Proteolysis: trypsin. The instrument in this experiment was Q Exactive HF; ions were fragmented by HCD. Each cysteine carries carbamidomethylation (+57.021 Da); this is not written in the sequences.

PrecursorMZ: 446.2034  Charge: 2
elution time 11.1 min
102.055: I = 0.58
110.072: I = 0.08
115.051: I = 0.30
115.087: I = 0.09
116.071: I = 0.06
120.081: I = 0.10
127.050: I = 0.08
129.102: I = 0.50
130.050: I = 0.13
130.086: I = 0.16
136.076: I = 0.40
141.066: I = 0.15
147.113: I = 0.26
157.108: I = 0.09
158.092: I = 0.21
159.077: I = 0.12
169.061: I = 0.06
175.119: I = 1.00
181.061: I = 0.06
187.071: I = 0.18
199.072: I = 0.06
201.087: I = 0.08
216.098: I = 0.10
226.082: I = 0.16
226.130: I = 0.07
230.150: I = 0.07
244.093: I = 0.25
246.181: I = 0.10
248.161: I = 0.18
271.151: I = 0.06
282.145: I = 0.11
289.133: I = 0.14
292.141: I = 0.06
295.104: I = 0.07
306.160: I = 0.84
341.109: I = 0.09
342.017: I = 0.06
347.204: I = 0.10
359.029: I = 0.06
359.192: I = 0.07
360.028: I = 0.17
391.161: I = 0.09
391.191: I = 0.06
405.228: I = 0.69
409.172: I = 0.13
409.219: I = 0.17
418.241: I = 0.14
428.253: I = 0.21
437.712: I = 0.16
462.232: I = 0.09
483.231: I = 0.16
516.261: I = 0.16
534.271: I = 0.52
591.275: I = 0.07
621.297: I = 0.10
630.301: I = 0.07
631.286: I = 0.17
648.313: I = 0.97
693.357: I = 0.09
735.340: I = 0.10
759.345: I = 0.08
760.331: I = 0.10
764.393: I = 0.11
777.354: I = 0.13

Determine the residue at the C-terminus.
Arginine, written R.

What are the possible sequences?
GGENEVMR
Confidence: very high

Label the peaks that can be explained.
175.119 [y1], 306.160 [y2], 405.228 [y3], 534.271 [y4], 648.313 [y5], 777.354 [y6], 115.051 [b2], 244.093 [b3], 157.108 [y1-H2O], 158.092 [y1-NH3], 289.133 [y2-NH3], 516.261 [y4-H2O], 630.301 [y5-H2O], 631.286 [y5-NH3], 759.345 [y6-H2O], 760.331 [y6-NH3], 226.082 [b3-H2O], 341.109 [b4-NH3], 216.098 [a3], 159.077 [internal GE-CO], 169.061 [internal GE-H2O], 187.071 [internal GE], 102.055 [imm. E]

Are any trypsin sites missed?
No, none.

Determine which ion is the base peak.
The ion at m/z 175.119 is y1, corresponding to the last residue (R), charge 1+.

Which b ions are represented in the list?
b2 and b3.